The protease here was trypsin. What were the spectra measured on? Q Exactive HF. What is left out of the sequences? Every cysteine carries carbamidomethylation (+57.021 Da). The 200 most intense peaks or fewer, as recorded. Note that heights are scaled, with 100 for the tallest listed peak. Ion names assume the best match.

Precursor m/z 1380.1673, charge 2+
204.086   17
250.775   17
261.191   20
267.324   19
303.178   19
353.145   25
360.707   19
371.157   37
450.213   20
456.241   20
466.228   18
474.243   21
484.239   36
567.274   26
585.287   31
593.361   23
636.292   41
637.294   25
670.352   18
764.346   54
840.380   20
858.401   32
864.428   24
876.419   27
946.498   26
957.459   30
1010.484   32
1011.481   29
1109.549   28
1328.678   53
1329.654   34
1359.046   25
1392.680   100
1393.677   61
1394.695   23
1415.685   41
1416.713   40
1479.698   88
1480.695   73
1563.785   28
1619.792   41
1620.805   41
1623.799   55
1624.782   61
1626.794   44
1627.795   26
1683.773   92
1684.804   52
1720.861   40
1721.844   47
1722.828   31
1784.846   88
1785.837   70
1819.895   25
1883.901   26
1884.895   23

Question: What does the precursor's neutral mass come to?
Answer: That works out to 2758.320 Da: (m/z − 1.00728) × 2.

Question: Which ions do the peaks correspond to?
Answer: y2 +QR 303.178; y3 +M(+15.99) 450.213; y4 +W 636.292; y5 +Q 764.346; y7 +FV 1010.484; y8 +V 1109.549; y11 +PAD 1392.680; y12 +S 1479.698; y13 +F 1626.794; y14 +G 1683.773; y15 +T 1784.846; y16 +V 1883.901; b8 876.419; y11-CH4SO 1328.678; y14-CH4SO 1619.792; b4-H2O 371.157; b5-H2O 484.239; b6-H2O 585.287; b8-H2O 858.401; b9-H2O 957.459; y4 M+1 637.294; y7 M+1 1011.481; y11 M+1 1393.677; y12 M+1 1480.695; y14-CH4SO M+1 1620.805; y13 M+1 1627.795; y15 M+1 1785.837; y16 M+1 1884.895

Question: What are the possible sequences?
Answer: ESATITCLVTGFSPADVFVQWM(+15.99)QR - very high

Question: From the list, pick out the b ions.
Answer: b8.